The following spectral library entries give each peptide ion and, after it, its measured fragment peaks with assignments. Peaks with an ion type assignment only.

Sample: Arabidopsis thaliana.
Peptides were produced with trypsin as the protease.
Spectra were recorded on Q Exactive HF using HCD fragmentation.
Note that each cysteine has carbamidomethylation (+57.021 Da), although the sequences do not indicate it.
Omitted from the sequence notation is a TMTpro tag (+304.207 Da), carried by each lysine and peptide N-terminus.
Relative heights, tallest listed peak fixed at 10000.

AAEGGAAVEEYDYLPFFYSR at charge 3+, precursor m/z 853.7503
102.056 1103 Imm-E
120.081 1472 Imm-F
136.076 6421 Imm-Y
143.118 753 internal AV-CO
158.093 513 y1-NH3
171.113 904 internal AV
175.119 2285 y1
201.124 776 internal VE-CO
217.134 1595 internal PF-CO
229.119 1685 internal VE
231.098 567 internal EE-CO
241.082 898 internal EE-H2O
245.129 2864 internal PF
251.103 704 internal YS
259.093 1741 internal EE
262.152 1165 y2
279.098 1650 internal YD
305.215 770 whole tag
358.161 565 internal VEE
376.252 1704 b1
392.198 1786 internal PFF
408.188 577 y3-NH3
425.215 1215 y3
447.289 1393 b2
555.259 850 y4-NH3
572.284 1166 y4
576.332 1694 b3
633.353 790 b4
672.364 611 b5-H2O
690.375 6323 b5
719.352 707 y5
733.417 1115 a6
761.412 7417 b6
799.379 1075 y6-NH3
804.455 554 a7
816.404 9258 y6
832.449 10000 b7
929.489 1982 y7
931.517 2520 b8
1060.560 1014 b9
1092.552 2800 y8
1189.603 551 b10
1207.579 1571 y9
1370.642 1035 y10
1499.687 518 y11
1628.732 534 y12
Confidence: 0.99

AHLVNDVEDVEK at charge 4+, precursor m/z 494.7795
102.055 3674 Imm-E
110.072 946 Imm-H
201.123 464 internal VE-CO
229.118 539 internal VE
230.077 492 internal ND
257.159 2449 b2^2+
281.679 571 y2-H2O^2+
305.214 2377 whole tag
313.701 2991 b3^2+
329.147 694 internal VND
363.234 1692 b4^2+
376.250 1715 b1
420.255 1340 b5^2+
451.319 9258 y1
469.256 866 b6-NH3^2+
477.770 10000 b6^2+
513.310 5972 b2
562.348 1499 y2-H2O
580.362 4592 y2
626.394 1313 b3
649.339 1146 b9^2+
725.462 930 b4
Confidence: 0.99

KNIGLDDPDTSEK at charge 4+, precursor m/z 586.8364
102.056 1492 Imm-E
281.680 420 y2-H2O^2+
296.124 526 internal PDT-H2O
305.214 3379 whole tag
314.134 334 internal PDT
369.262 469 b1^2+
426.283 1641 b2^2+
451.320 10000 y1
482.826 1063 b3^2+
511.337 2150 b4^2+
562.353 691 y2-H2O
567.879 673 b5^2+
580.362 2087 y2
625.392 1436 b6^2+
667.396 1575 y3
682.905 4143 b7^2+
768.443 449 y4
788.945 539 b9^2+
Confidence: 0.99

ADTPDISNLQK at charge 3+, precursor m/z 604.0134
101.072 453 Imm-Q
173.129 567 internal IS-CO
183.113 418 internal IS-H2O
201.124 576 internal IS
202.083 742 internal SN
213.087 2466 internal PD
281.679 453 y2-NH3^2+
305.214 2822 whole tag
315.166 541 internal ISN
376.251 1208 b1
451.320 10000 y1
463.283 448 a2
491.279 5103 b2
561.370 776 y2-H2O
562.352 1942 y2-NH3
574.314 605 b3-H2O
579.379 3230 y2
592.327 4819 b3
692.462 806 y3
804.406 7876 b5
917.490 526 b6
986.511 593 b7-H2O
Confidence: 0.99